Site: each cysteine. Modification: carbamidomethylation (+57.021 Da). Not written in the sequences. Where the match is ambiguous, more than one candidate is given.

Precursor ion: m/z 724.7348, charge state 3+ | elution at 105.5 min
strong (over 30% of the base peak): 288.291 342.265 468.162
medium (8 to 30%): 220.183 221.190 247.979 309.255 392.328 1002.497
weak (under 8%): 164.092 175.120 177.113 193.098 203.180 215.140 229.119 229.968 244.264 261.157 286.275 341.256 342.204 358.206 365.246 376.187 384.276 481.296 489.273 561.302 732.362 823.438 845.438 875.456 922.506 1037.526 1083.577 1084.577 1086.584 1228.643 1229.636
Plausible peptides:
1) DGLTFLDLIVIQIENLNNK | 0.60
2) VELYAIRHTGEMASRIGIR | 0.10
3) other | 0.30
Fragment annotation for the first candidate: 261.157 = y2 | 875.456 = b8

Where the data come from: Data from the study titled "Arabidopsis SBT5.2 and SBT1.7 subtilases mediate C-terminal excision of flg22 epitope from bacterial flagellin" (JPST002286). Apoplastic fluid or o-chlorophenol-extracted culture medium proteins (or gel pieces) reduced with TCEP, alkylated, Lys-C/trypsin digested, C18 desalted; flagellin digests extracted without trypsin. Nano-LC C18, Q Exactive DDA, HCD top10. Sample details: organism: Arabidopsis thaliana; strain: Columbia; material: submerged culture medium; genotype: wild type; medium: B5 liquid medium with 1% sucrose; extract: Lys-C/trypsin digest. The sample was digested using trypsin. Instrument: Q Exactive; fragmentation: HCD.